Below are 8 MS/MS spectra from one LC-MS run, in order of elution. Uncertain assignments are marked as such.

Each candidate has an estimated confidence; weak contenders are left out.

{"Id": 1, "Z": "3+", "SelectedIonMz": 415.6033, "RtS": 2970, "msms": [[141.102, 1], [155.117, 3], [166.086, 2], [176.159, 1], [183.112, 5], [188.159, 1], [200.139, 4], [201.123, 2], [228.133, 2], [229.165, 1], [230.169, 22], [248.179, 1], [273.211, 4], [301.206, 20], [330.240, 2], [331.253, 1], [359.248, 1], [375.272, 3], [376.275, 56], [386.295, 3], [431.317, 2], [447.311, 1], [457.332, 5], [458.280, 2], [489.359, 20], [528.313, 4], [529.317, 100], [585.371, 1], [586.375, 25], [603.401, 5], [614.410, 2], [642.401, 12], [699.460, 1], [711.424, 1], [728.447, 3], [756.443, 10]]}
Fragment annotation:
m/z 376.275: y1 +K[TMT6plex]
m/z 489.359: y2 +L
m/z 603.401: y3 +N
m/z 301.206: b1 +[TMT6plex]-A
m/z 529.317: b3 +LD
m/z 642.401: b4 +L
m/z 756.443: b5 +N
m/z 359.248: y1-NH3
m/z 586.375: y3-NH3
m/z 699.460: y4-NH3
m/z 273.211: a1
m/z 386.295: a2
m/z 614.410: a4
m/z 728.447: a5
m/z 200.139: int. LN-CO
m/z 228.133: int. LN
m/z 230.169: whole tag
Rank 1: [TMT6plex]-ALDLNLK[TMT6plex]
Probability: 50%
Competing matches: [TMT6plex]-ALDINIK[TMT6plex] (50%)
These differ only by I and L, which have the same mass.

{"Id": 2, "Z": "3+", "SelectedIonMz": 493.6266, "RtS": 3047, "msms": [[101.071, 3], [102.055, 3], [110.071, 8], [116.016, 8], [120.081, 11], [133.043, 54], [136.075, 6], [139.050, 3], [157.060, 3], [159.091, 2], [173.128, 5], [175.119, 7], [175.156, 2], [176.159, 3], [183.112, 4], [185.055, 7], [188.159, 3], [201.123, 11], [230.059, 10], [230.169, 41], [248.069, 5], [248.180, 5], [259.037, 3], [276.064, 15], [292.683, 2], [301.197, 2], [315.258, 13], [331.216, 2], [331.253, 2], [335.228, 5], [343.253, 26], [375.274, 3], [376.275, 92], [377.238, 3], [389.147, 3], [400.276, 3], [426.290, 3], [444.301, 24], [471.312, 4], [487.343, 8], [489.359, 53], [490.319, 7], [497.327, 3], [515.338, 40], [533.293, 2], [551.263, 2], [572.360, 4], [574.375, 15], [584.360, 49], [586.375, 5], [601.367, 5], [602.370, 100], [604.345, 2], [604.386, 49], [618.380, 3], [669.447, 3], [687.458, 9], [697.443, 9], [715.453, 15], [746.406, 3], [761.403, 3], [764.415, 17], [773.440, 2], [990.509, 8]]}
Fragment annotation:
m/z 376.275: y1 +K[TMT6plex]
m/z 489.359: y2 +L
m/z 604.386: y3 +D
m/z 764.415: y4 +C[Carbamidomethyl]
m/z 343.253: b1 +[TMT6plex]-I
m/z 444.301: b2 +T
m/z 515.338: b3 +A
m/z 602.370: b4 +S
m/z 715.453: b5 +L
m/z 990.509: b7 +C[Carbamidomethyl]D
m/z 586.375: y3-H2O
m/z 746.406: y4-H2O
m/z 426.290: b2-H2O
m/z 497.327: b3-H2O
m/z 584.360: b4-H2O
m/z 697.443: b5-H2O
m/z 315.258: a1
m/z 487.343: a3
m/z 574.375: a4
m/z 687.458: a5
m/z 173.128: int. SL-CO
m/z 183.112: int. SL-H2O
m/z 201.123: int. SL
m/z 248.069: int. C[Carbamidomethyl]D-CO
m/z 276.064: int. C[Carbamidomethyl]D
m/z 389.147: int. LC[Carbamidomethyl]D
m/z 133.043: imm(C(cam))
m/z 230.169: whole tag
Rank 1: [TMT6plex]-ITASLC[Carbamidomethyl]DLK[TMT6plex]
Probability: 99%
Bond coverage: 8 of 8 | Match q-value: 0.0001

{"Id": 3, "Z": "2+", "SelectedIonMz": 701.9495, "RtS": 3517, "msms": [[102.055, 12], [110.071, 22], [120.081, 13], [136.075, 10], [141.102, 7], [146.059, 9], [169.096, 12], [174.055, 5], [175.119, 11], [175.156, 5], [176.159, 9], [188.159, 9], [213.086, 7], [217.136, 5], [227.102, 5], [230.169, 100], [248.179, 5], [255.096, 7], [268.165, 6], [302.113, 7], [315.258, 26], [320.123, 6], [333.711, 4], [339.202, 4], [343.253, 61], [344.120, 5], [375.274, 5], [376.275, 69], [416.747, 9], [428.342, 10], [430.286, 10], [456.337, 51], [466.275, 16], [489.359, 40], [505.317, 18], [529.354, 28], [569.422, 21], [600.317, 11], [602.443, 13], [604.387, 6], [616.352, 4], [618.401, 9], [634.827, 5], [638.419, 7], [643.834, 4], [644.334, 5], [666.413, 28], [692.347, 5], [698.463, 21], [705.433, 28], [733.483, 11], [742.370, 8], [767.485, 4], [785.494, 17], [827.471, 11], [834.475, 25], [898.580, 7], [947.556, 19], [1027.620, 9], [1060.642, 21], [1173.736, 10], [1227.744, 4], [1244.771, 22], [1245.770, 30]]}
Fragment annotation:
m/z 376.275: y1 +K[TMT6plex]
m/z 505.317: y2 +E
m/z 618.401: y3 +L
m/z 705.433: y4 +S
m/z 834.475: y5 +E
m/z 947.556: y6 +I
m/z 1060.642: y7 +L
m/z 343.253: b1 +[TMT6plex]-L
m/z 456.337: b2 +L
m/z 569.422: b3 +I
m/z 698.463: b4 +E
m/z 785.494: b5 +S
m/z 898.580: b6 +L
m/z 1027.620: b7 +E
m/z 767.485: b5-H2O
m/z 315.258: a1
m/z 428.342: a2
m/z 102.055: imm(E)
m/z 230.169: whole tag
Rank 1: [TMT6plex]-LLIESLEK[TMT6plex]
Probability: 99%
Bond coverage: 7 of 7 | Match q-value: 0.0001

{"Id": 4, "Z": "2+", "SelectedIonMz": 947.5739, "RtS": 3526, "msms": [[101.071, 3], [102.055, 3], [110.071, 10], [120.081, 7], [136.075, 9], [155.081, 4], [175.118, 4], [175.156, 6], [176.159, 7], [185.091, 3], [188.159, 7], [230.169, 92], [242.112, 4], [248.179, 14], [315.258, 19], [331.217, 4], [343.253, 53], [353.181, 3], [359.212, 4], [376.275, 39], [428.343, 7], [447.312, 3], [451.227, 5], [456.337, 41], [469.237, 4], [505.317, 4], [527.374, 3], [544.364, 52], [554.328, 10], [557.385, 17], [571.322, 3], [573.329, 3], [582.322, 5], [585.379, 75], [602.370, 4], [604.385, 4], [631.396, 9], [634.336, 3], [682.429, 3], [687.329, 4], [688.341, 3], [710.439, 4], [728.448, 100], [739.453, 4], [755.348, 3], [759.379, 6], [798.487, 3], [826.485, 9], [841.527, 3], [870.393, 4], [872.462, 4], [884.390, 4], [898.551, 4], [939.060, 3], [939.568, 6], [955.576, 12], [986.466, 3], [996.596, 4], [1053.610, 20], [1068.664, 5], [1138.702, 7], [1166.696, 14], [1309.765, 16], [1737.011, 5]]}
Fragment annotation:
m/z 376.275: y1 +K[TMT6plex]
m/z 447.312: y2 +A
m/z 544.364: y3 +P
m/z 631.396: y4 +S
m/z 728.448: y5 +P
m/z 841.527: y6 +I
m/z 898.551: y7 +G
m/z 955.576: y8 +G
m/z 1068.664: y9 +L
m/z 1309.765: y12 +PGS
m/z 343.253: b1 +[TMT6plex]-L
m/z 456.337: b2 +L
m/z 585.379: b3 +E
m/z 682.429: b4 +P
m/z 739.453: b5 +G
m/z 826.485: b6 +S
m/z 939.568: b7 +L
m/z 996.596: b8 +G
m/z 1053.610: b9 +G
m/z 1166.696: b10 +I
m/z 710.439: y5-H2O
m/z 315.258: a1
m/z 428.343: a2
m/z 557.385: a3
m/z 798.487: a6
m/z 1138.702: a10
m/z 939.060: precursor-NH3++
m/z 155.081: int. PG
m/z 185.091: int. PS
m/z 242.112: int. PGS
m/z 353.181: int. PSPA
m/z 469.237: int. PGSLGG
m/z 102.055: imm(E)
m/z 230.169: whole tag
Rank 1: [TMT6plex]-LLEPGSLGGIPSPAK[TMT6plex]
Probability: 99%
Bond coverage: 14 of 14 | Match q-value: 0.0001

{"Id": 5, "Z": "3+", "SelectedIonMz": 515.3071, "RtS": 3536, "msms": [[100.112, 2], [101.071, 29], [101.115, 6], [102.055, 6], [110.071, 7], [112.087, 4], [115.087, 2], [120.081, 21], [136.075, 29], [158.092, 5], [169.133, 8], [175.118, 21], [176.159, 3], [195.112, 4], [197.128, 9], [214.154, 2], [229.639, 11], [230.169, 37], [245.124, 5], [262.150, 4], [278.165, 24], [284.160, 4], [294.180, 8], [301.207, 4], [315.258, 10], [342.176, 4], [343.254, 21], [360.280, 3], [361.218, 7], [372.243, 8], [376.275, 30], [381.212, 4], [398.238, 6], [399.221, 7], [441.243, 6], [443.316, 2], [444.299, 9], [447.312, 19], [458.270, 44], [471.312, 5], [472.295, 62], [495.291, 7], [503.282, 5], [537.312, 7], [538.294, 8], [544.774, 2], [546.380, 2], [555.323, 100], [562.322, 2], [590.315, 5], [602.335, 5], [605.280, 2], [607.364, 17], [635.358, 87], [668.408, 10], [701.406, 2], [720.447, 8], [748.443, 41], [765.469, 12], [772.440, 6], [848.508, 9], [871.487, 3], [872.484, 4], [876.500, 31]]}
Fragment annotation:
m/z 175.118: y1 +R
m/z 262.150: y2 +S
m/z 361.218: y3 +V
m/z 458.270: y4 +P
m/z 229.639: y4++
m/z 555.323: y5 +P
m/z 278.165: y5++
m/z 668.408: y6 +I
m/z 343.254: b1 +[TMT6plex]-L
m/z 472.295: b2 +E
m/z 635.358: b3 +Y
m/z 748.443: b4 +L
m/z 876.500: b5 +Q
m/z 158.092: y1-NH3
m/z 245.124: y2-NH3
m/z 441.243: y4-NH3
m/z 537.312: y5-H2O
m/z 538.294: y5-NH3
m/z 315.258: a1
m/z 444.299: a2
m/z 607.364: a3
m/z 720.447: a4
m/z 848.508: a5
m/z 169.133: int. PV-CO
m/z 195.112: int. PP
m/z 197.128: int. PV
m/z 284.160: int. PVS
m/z 294.180: int. PPV
m/z 381.212: int. PPVS
m/z 101.071: imm(Q)
m/z 102.055: imm(E)
m/z 112.087: imm(R-NH3)
m/z 136.075: imm(Y)
m/z 230.169: whole tag
Rank 1: [TMT6plex]-LEYLQIPPVSR
Probability: 99%
Bond coverage: 10 of 10 | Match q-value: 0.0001

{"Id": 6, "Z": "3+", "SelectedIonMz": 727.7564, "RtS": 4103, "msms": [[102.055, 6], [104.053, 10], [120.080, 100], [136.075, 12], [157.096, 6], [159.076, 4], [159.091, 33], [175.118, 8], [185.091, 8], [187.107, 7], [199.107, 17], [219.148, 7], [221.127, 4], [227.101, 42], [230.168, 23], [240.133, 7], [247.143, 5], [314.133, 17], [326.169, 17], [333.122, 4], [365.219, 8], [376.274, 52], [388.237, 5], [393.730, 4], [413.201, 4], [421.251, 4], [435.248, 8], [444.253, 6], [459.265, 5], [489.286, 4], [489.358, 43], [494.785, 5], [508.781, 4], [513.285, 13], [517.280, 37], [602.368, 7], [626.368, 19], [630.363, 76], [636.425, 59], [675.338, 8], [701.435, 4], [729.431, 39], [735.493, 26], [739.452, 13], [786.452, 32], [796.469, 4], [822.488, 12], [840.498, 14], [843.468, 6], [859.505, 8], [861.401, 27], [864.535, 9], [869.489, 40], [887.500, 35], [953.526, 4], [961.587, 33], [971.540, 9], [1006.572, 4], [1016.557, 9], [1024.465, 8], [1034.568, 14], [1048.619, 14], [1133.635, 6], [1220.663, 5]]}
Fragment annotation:
m/z 376.274: y1 +K[TMT6plex]
m/z 489.358: y2 +L
m/z 636.425: y3 +F
m/z 735.493: y4 +V
m/z 864.535: y5 +E
m/z 961.587: y6 +P
m/z 1048.619: y7 +S
m/z 388.237: b2 +[TMT6plex]-SA
m/z 517.280: b3 +E
m/z 630.363: b4 +L
m/z 729.431: b5 +V
m/z 786.452: b6 +G
m/z 887.500: b7 +T
m/z 1034.568: b8 +F
m/z 1133.635: b9 +V
m/z 1220.663: b10 +S
m/z 869.489: b7-H2O
m/z 1016.557: b8-H2O
m/z 489.286: a3
m/z 602.368: a4
m/z 701.435: a5
m/z 859.505: a7
m/z 1006.572: a8
m/z 157.096: int. VG
m/z 159.076: int. GT
m/z 185.091: int. SP
m/z 187.107: int. VS
m/z 199.107: int. PE-CO
m/z 219.148: int. FV-CO
m/z 227.101: int. PE
m/z 247.143: int. FV
m/z 314.133: int. SPE
m/z 326.169: int. PEV
m/z 413.201: int. VSPE
m/z 102.055: imm(E)
m/z 120.080: imm(F)
m/z 230.168: whole tag
Rank 1: [TMT6plex]-SAELVGTFVSPEVFLK[TMT6plex]
Probability: 99%
Bond coverage: 14 of 15 | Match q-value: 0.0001

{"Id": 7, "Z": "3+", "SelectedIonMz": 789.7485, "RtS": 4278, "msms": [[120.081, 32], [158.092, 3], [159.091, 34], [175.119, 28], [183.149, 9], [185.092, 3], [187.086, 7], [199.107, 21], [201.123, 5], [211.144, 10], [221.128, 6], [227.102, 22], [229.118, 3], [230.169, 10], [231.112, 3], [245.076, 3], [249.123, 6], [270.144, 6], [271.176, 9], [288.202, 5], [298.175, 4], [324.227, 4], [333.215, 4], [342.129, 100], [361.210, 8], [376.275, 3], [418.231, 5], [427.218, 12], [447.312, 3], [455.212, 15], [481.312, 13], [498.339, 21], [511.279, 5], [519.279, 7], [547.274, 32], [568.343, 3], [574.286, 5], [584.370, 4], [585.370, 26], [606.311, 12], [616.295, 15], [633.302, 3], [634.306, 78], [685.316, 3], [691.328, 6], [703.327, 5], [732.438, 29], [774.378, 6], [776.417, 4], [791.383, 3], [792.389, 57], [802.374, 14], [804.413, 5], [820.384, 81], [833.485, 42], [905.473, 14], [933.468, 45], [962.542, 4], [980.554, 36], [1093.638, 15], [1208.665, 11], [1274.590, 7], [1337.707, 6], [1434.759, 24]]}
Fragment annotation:
m/z 175.119: y1 +R
m/z 288.202: y2 +L
m/z 498.339: y4 +PI
m/z 585.370: y5 +S
m/z 732.438: y6 +F
m/z 833.485: y7 +T
m/z 980.554: y8 +F
m/z 1093.638: y9 +L
m/z 1208.665: y10 +D
m/z 1337.707: y11 +E
m/z 1434.759: y12 +P
m/z 361.210: b1 +[TMT6plex]-M
m/z 418.231: b2 +G
m/z 547.274: b3 +E
m/z 634.306: b4 +S
m/z 820.384: b5 +W
m/z 933.468: b6 +I
m/z 1274.590: b9 +PED
m/z 158.092: y1-NH3
m/z 271.176: y2-NH3
m/z 481.312: y4-NH3
m/z 568.343: y5-NH3
m/z 962.542: y8-H2O
m/z 616.295: b4-H2O
m/z 802.374: b5-H2O
m/z 333.215: a1
m/z 519.279: a3
m/z 606.311: a4
m/z 792.389: a5
m/z 905.473: a6
m/z 183.149: int. IP-CO
m/z 185.092: int. SP
m/z 199.107: int. PE-CO
m/z 201.123: int. DL-CO
m/z 211.144: int. IP
m/z 221.128: int. FT-CO
m/z 227.102: int. PE
m/z 229.118: int. DL
m/z 231.112: int. FT-H2O
m/z 245.076: int. ED
m/z 249.123: int. FT
m/z 298.175: int. SPI
m/z 324.227: int. PIL
m/z 342.129: int. PED
m/z 455.212: int. IPED
m/z 703.327: int. PEDLFT
m/z 120.081: imm(F)
m/z 159.091: imm(W)
m/z 230.169: whole tag
Rank 1: [TMT6plex]-MGESWIPEDLFTFSPILR
Probability: 99%
Bond coverage: 16 of 17 | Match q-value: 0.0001

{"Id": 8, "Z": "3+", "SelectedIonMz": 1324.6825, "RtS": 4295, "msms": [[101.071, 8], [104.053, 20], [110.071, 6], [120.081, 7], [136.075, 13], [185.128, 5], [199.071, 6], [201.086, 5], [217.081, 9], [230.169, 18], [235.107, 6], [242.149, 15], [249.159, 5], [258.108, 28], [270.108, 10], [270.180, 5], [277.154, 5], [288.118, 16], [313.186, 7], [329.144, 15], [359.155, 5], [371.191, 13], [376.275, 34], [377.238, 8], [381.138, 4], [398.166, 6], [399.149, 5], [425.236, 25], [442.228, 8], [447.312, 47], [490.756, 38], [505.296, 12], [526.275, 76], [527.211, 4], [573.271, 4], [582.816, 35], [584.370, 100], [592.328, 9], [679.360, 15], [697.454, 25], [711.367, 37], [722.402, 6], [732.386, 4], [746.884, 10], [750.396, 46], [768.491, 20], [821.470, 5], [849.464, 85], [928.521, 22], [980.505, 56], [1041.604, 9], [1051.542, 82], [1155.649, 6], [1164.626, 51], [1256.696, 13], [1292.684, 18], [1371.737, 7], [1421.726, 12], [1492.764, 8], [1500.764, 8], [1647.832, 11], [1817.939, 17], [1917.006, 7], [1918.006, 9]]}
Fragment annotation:
m/z 376.275: y1 +K[TMT6plex]
m/z 447.312: y2 +A
m/z 584.370: y3 +H
m/z 697.454: y4 +I
m/z 768.491: y5 +A
m/z 928.521: y6 +C[Carbamidomethyl]
m/z 1041.604: y7 +L
m/z 1155.649: y8 +N
m/z 1256.696: y9 +T
m/z 1500.764: y11 +ED
m/z 1647.832: y12 +F
m/z 1817.939: y14 +GL
m/z 1917.006: y15 +V
m/z 377.238: b1 +[TMT6plex]-F
m/z 505.296: b2 +Q
m/z 592.328: b3 +S
m/z 679.360: b4 +S
m/z 750.396: b5 +A
m/z 849.464: b6 +V
m/z 980.505: b7 +M
m/z 1051.542: b8 +A
m/z 1164.626: b9 +L
m/z 1292.684: b10 +Q
m/z 1421.726: b11 +E
m/z 1492.764: b12 +A
m/z 732.386: b5-H2O
m/z 722.402: a5
m/z 821.470: a6
m/z 185.128: int. AL
m/z 199.071: int. SE-H2O
m/z 201.086: int. EA
m/z 217.081: int. SE
m/z 235.107: int. AY
m/z 242.149: int. LQ
m/z 249.159: int. YL-CO
m/z 258.108: int. QE
m/z 270.108: int. EAS-H2O
m/z 270.180: int. LVG
m/z 277.154: int. YL
m/z 288.118: int. EAS
m/z 313.186: int. ALQ
m/z 329.144: int. QEA
m/z 359.155: int. ASEA
m/z 371.191: int. LQE
m/z 442.228: int. ALQE
m/z 101.071: imm(Q)
m/z 104.053: imm(M)
m/z 110.071: imm(H)
m/z 120.081: imm(F)
m/z 136.075: imm(Y)
m/z 230.169: whole tag
m/z 1918.006: y15 M+1
Rank 1: [TMT6plex]-FQSSAVMALQEASEAYLVGLFEDTNLC[Carbamidomethyl]AIHAK[TMT6plex]
Probability: 99%
Bond coverage: 25 of 31 | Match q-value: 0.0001

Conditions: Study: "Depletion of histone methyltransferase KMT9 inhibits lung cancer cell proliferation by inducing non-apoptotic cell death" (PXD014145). The sample derives from Homo sapiens. The sample: strain: A549; material: cells; time: 3 days after transfection; medium: DMEM with 10% fetal calf serum; mixed conditions: siControl and siKMT9alpha knock-down, 4 replicates each. Digest: trypsin. Which instrument and fragmentation? Q Exactive and HCD.